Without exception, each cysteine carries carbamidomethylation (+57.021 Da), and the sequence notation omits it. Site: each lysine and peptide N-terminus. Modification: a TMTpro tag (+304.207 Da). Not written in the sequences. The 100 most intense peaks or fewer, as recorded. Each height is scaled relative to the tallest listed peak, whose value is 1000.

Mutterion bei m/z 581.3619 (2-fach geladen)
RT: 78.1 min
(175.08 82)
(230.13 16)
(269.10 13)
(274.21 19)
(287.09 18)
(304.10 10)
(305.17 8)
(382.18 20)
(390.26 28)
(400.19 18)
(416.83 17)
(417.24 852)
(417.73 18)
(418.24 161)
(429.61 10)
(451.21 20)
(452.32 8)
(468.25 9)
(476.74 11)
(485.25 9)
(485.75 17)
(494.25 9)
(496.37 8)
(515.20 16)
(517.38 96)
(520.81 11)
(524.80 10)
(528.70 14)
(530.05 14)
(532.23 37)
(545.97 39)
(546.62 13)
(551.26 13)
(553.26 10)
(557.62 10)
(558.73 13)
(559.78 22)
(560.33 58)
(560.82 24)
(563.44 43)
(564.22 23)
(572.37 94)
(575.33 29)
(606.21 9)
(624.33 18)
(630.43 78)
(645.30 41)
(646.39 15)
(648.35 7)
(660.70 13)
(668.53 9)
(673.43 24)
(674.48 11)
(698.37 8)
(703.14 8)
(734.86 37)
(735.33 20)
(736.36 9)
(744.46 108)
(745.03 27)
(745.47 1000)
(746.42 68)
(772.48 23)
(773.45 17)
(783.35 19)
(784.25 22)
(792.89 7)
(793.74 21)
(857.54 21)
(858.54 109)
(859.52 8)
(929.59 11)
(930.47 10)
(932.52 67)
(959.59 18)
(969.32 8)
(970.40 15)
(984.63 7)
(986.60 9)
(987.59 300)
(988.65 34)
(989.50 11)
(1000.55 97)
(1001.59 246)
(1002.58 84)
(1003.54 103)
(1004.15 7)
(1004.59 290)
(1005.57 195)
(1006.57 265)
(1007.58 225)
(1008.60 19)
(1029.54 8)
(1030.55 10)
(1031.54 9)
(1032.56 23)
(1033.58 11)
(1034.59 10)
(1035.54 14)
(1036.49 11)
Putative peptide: LVLDLER
Chance of being right: 0.99
Other candidates: -
Molecular formula: C46[13C]7H93N11[15N]2O15
Theoretical neutral mass: 1160.7090 Da
Intensity explained: 53%
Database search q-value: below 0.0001
Observed mass: 1160.709 Da
Assignments: b4 (745.47); y3 (417.24); b6 (987.59); b1 (418.24); b5 (858.54); y6 (744.46); b2 (517.38); prec-H2O²⁺ (572.37); y1 (175.08); b3 (630.43); b4 13C (746.42); y5 (645.30); y4 (532.23); b6 13C (988.65); a1 (390.26); y5 13C (646.39); b5 13C (859.52)

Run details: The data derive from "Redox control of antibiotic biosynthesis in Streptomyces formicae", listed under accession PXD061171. Material from Streptomyces formicae was analysed. Sample conditions: material: whole-cell biomass; medium: SFM agar; time: 5 days growth. The digestion used trypsin. Recorded with CID fragmentation (instrument: Orbitrap Eclipse). The fragment scans are low resolution (about ±0.5 m/z).